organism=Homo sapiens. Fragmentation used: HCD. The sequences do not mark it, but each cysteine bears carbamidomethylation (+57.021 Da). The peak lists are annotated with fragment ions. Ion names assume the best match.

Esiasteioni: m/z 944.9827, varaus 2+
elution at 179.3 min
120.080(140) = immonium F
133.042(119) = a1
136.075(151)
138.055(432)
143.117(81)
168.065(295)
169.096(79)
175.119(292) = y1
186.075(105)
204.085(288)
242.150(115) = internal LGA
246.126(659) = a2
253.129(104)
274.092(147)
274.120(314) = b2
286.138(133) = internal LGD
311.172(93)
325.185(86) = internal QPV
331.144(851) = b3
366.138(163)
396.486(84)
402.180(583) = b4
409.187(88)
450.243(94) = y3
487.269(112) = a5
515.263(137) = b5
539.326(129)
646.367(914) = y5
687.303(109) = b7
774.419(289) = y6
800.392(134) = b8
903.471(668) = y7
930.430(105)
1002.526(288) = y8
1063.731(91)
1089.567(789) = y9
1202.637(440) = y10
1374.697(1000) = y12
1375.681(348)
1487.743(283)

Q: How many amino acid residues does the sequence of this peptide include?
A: It has 17 residues.

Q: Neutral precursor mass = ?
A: It is 1887.951 Da, since (m/z − 1.00728) × 2 gives that value.

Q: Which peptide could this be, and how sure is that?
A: {"CLGALGDLSVEQPVQFR": "99%"}

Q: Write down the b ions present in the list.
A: b2, b3, b4, b5, b7 and b8.

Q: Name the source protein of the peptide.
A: Lipopolysaccharide-responsive and beige-like anchor protein (LRBA, P50851), residues 1704 to 1720.

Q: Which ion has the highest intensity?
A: The identity of the m/z 1374.697 peak is y12: the last 12 residues (GDLSVEQPVQFR), charge 1+.

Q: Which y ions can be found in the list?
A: y1, y3, y5, y6, y7, y8, y9, y10 and y12.